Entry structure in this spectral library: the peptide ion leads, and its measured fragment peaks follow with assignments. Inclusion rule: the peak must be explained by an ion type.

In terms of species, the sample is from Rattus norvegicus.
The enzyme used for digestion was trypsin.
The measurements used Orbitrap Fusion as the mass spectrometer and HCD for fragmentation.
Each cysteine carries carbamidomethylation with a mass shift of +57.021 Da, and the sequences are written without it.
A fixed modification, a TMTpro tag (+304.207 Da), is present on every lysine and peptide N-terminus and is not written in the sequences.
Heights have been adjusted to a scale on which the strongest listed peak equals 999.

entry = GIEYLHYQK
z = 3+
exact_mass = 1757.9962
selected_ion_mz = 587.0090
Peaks
604.363 999 (b_3)
767.427 919 (b_4)
451.320 677 (y_1)
880.511 618 (b_5)
136.076 513 (Imm-Y)
305.215 304 (tag ion)
742.443 301 (y_3)
739.432 281 (a_4)
579.379 275 (y_2)
475.320 267 (b_2)
362.236 240 (b_1)
562.353 220 (y_2-NH3)
301.130 165 (internal HY)
852.516 147 (a_5)
273.135 128 (internal HY-CO)
879.503 107 (y_4)
561.369 107 (y_2-H2O)
251.150 93 (internal LH)
447.326 88 (a_2)
576.368 84 (a_3)
509.289 79 (b_6++)
414.214 50 (internal YLH)
440.255 50 (y_4++)
ID confidence: 99%

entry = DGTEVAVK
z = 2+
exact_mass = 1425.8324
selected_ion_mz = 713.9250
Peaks
451.320 999 (y_1)
707.354 475 (b_4)
305.215 447 (tag ion)
877.460 434 (b_6)
806.422 425 (b_5)
420.242 364 (b_1)
621.427 249 (y_3)
550.389 225 (y_2)
976.529 222 (b_7)
1007.607 145 (y_7)
720.495 136 (y_4)
578.311 132 (b_3)
679.359 84 (a_4)
859.449 83 (b_6-H2O)
778.428 78 (a_5)
788.411 67 (b_5-H2O)
ID confidence: 98%

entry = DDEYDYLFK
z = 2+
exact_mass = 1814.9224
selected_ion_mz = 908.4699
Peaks
942.403 999 (b_5)
451.320 697 (y_1)
535.269 567 (b_2)
598.389 482 (y_2)
1105.466 446 (b_6)
664.312 327 (b_3)
420.242 325 (b_1)
305.215 255 (tag ion)
711.473 233 (y_3)
874.536 215 (y_4)
1218.549 168 (b_7)
1077.471 167 (a_6)
136.076 135 (Imm-Y)
827.374 113 (b_4)
799.379 90 (a_4)
636.317 89 (a_3)
1365.622 82 (b_8)
1190.551 60 (a_7)
989.563 60 (y_5)
120.081 51 (Imm-F)
245.077 50 (internal DE)
924.391 48 (b_5-H2O)
279.098 46 (internal YD)
523.167 37 (internal DEYD)
408.140 34 (internal DEY)
1281.670 33 (y_7)
ID confidence: 99%

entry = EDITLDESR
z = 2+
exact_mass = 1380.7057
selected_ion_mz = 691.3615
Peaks
391.194 999 (y_3)
262.151 985 (y_2)
833.437 530 (y_7)
549.284 466 (b_2)
175.119 402 (y_1)
763.416 244 (b_4)
158.093 234 (y_1-NH3)
662.368 185 (b_3)
373.183 157 (y_3-H2O)
991.528 157 (b_6)
948.464 149 (y_8)
745.407 140 (b_4-H2O)
434.257 128 (b_1)
305.214 127 (tag ion)
245.125 110 (y_2-NH3)
506.222 108 (y_4)
330.166 89 (internal DIT)
406.262 85 (a_1)
489.194 72 (y_4-NH3)
720.352 64 (y_6)
374.167 62 (y_3-NH3)
245.077 59 (internal DE)
619.305 58 (y_5)
815.425 57 (y_7-H2O)
244.141 55 (y_2-H2O)
229.119 54 (internal DI)
ID confidence: 99%